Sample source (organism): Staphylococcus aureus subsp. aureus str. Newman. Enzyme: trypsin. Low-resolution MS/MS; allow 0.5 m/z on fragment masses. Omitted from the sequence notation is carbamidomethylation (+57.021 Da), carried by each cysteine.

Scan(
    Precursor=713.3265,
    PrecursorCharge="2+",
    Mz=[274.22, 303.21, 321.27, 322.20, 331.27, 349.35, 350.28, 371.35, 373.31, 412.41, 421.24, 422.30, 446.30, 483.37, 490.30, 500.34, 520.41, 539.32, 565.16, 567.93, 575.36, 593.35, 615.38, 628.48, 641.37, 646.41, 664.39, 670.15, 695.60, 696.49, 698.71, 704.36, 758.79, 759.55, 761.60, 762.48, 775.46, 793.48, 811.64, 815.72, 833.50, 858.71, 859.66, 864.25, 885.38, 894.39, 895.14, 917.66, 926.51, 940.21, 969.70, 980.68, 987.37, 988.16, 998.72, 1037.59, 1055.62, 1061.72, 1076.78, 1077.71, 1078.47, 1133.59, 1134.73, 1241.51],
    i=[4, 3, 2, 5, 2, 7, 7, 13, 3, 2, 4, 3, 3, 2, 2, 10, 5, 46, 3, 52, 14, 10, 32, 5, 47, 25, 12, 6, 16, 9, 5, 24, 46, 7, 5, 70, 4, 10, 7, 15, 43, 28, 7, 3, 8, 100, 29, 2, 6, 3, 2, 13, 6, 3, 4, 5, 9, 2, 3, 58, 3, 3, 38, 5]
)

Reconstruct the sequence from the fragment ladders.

Precursor (2+) at m/z 713.3265: neutral mass 1424.638 Da.

From a start of water plus a proton (19.018), the y ions read from the C-terminal end:
y? 371.35: +352.33 = an unread stretch
y? 500.34: +128.99 = E
y? 615.38: +115.04 = D
y? 762.48: +147.10 = F
y? 833.50: +71.02 = A
y? 980.68: +147.18 = F
y? 1077.71: +97.03 = P
y? 1134.73: +57.02 = G
Remaining mass between the last y ion and MH+: 290.92 = a gap consistent with C(+57.02) + M, or K/Q + Y

b ions, from the N-terminus, starting at a proton (1.007):
b? 349.35: +348.34 = an unread stretch
b? 446.30: +96.95 = P
b? 593.35: +147.05 = F
b? 664.39: +71.04 = A
b? 811.64: +147.25 = F
b? 926.51: +114.87 = D
b? 1055.62: +129.11 = E
b? 1241.51: +185.89 = W
Beyond the last b ion, up to the whole peptide (MH+, less water): 166.13 = an unread stretch

What the steps support is <290.92>GPFAFDEW<166.13>; they leave the rest open.

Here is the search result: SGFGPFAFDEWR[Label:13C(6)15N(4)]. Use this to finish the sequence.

The gap of 290.92 is SGF, calculated 291.122.
The gap of 166.13 is R[Label:13C(6)15N(4)], calculated 166.109.
Whole peptide: calculated 1424.639 Da, measured 1424.638.

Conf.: very high
Explained peaks:
371.35: y2
500.34: y3
615.38: y4
762.48: y5
833.50: y6
980.68: y7
1077.71: y8
539.32: y8++
1134.73: y9
567.93: y9++
641.37: y10++
349.35: b4
446.30: b5
593.35: b6
664.39: b7
811.64: b8
926.51: b9
1055.62: b10
1241.51: b11
483.37: y3-NH3
274.22: b3-H2O
331.27: b4-H2O
575.36: b6-H2O
646.41: b7-H2O
793.48: b8-H2O
1037.59: b10-H2O
321.27: a4
704.36: precursor-H2O++